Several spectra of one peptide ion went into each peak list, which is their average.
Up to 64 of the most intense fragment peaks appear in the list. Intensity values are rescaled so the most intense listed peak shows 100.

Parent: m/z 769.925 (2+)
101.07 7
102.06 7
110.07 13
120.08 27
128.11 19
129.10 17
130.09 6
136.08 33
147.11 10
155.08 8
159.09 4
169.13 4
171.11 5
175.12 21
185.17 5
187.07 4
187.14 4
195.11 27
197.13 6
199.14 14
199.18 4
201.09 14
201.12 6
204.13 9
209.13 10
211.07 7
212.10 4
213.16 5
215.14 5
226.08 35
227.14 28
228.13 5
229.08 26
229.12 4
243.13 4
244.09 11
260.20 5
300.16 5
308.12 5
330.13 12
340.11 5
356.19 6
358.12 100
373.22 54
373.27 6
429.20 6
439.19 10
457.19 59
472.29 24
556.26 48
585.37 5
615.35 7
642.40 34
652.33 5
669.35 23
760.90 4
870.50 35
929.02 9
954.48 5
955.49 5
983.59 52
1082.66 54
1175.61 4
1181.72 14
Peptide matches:
1) [+42.0106]-DAEVVLVEGLVPTR - 99%
Modified residues: acetylation on the N-terminus; Monoisotopic mass: 1537.8352 Da; Cleavages seen: 10 of 13
Fragment assignments: 175.12 (y1), 373.22 (y3), 472.29 (y4), 585.37 (y5), 642.40 (y6), 870.50 (y8), 983.59 (y9), 1082.66 (y10), 1181.72 (y11), 229.08 (b2), 358.12 (b3), 457.19 (b4), 556.26 (b5), 669.35 (b6), 954.48 (b9), 356.19 (y3-NH3), 211.07 (b2-H2O), 340.11 (b3-H2O), 439.19 (b4-H2O), 201.09 (a2), 330.13 (a3), 429.20 (a4), 169.13 (internal VP-CO), 171.11 (internal GL), 185.17 (internal VL-CO), 187.07 (internal EG), 197.13 (internal VP), 199.14 (internal VV), 201.12 (internal EV-CO), 213.16 (internal VL), 229.12 (internal EV), 300.16 (internal AEV), 102.06 (immonium E), 955.49 (b9 iso1)

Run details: Sample source (organism): Escherichia coli. Tandem mass spectra were obtained by HCD.